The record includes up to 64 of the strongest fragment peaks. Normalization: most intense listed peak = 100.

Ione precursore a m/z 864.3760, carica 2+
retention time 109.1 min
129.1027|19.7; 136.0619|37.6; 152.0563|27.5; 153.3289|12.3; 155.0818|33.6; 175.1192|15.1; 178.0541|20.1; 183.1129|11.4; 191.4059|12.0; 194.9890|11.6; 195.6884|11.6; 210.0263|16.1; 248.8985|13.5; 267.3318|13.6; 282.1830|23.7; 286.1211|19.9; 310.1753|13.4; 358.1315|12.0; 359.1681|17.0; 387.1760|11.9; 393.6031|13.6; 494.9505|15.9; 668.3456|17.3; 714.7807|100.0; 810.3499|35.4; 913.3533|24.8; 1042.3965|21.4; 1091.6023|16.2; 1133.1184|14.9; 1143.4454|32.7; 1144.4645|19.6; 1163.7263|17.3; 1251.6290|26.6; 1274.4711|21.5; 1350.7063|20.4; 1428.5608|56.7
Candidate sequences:
- ISVPGMTECPNCGEYK: high, 90%
Modified residues: none | Calculated monoisotopic mass: 1726.7365 Da | Mass error: +0.6 ppm | Matched intensity: 53% | Bonds covered: 7 of 15 | From protein: Large ribosomal subunit protein bL32 (rpmF, P66209) | Residues: 22-37 | Protein's organism: Staphylococcus aureus | Order taken from the database: I1-V3, P4-G5, P10-E14, Y15-K16
Peak labels:
* 310.1753 = y2
* 810.3499 = y7
* 913.3533 = y8
* 1042.3965 = y9
* 1143.4454 = y10
* 1274.4711 = y11
* 1428.5608 = y13
* 714.7807 = y13^2
* 129.1027 = y1-H2O
* 183.1129 = b2-H2O
* 282.1830 = b3-H2O
* 668.3456 = b7-H2O
* 155.0818 = int(PG)
* 286.1211 = int(PGM)

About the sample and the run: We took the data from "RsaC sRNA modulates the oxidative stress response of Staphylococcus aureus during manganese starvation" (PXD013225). Sample: Staphylococcus aureus. The sample: material: cytoplasmic proteins; method: label-free nanoLC-MS/MS. The proteins were cleaved with trypsin.